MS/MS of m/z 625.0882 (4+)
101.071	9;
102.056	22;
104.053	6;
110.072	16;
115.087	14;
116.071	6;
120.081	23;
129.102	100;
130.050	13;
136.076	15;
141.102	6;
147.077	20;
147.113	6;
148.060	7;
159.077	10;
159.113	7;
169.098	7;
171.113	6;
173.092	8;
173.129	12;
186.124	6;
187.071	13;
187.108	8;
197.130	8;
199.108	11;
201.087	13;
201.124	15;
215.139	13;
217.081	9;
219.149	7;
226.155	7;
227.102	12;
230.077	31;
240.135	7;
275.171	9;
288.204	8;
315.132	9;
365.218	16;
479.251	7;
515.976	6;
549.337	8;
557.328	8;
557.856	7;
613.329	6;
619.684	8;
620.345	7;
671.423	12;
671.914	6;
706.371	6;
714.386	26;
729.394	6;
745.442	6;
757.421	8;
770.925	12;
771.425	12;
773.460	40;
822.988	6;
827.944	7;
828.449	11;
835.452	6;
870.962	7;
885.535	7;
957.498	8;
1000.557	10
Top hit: KKQADSVAELGEQIDNLQRVKQ
Estimated probability: 90%
Alternatives: nothing close
Modifications: none; Theoretical neutral mass: 2496.3296 Da; Intensity explained: 40%; Cleavages seen: 10 of 21; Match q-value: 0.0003; Order not shown by the fragments: Q3-V7, G11-Q13, N16-V20
Fragment ions: 101.071 is imm. Q, 102.056 is imm. E, 129.102 is b2(2+), 130.050 is y1-NH3, 147.077 is y1, 275.171 is y2, 315.132 is int(QAD), 479.251 is b9(2+), 557.328 is y9(2+), 714.386 is y12(2+), 757.421 is b7, 770.925 is y13(2+), 771.425 is y13(2+) iso1, 828.449 is b8, 835.452 is y14(2+), 870.962 is y15(2+), 885.535 is y7, 957.498 is b9, 1000.557 is y8

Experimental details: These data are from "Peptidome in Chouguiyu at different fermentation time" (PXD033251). This sample is of Siniperca chuatsi origin. Peptides analyzed as is, no protease digest. Instrument: Q Exactive HF, HCD.